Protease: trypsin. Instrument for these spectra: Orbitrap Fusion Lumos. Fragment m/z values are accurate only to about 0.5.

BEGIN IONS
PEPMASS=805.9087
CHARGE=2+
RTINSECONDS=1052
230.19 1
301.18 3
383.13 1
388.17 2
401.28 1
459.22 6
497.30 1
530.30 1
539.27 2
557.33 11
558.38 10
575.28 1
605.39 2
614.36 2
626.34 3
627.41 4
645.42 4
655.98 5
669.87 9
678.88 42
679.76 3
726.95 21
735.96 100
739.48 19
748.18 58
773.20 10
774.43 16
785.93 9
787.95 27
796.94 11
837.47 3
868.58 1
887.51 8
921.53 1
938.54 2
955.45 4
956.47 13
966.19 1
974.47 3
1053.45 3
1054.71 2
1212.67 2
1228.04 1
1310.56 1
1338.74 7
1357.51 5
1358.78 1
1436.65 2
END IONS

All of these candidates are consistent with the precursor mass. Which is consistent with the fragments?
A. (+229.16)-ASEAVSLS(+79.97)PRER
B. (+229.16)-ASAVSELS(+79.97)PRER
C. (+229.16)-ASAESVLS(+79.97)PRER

The peptide is (+229.16)-ASAVSELS(+79.97)PRER (B).

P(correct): 0.99
Peak identities:
- y4, 557.33
- y6, 837.47
- y8, 1053.45
- y11^2+, 655.98
- b1, 301.18
- b2, 388.17
- b3, 459.22
- b4, 558.38
- b5, 645.42
- b6, 774.43
- b7, 887.51
- b11, 1436.65
- y4-H2O, 539.27
- y5-H3PO4, 626.34
- y6-H3PO4, 739.48
- y7-H3PO4, 868.58
- y8-H3PO4, 955.45
- y9-H3PO4, 1054.71
- y11-H3PO4, 1212.67
- b5-H2O, 627.41
- b8-H3PO4, 956.47
- b10-H3PO4^2+, 605.39
- b11-H3PO4, 1338.74
- b11-H3PO4^2+, 669.87
- precursor-H2O^2+, 796.94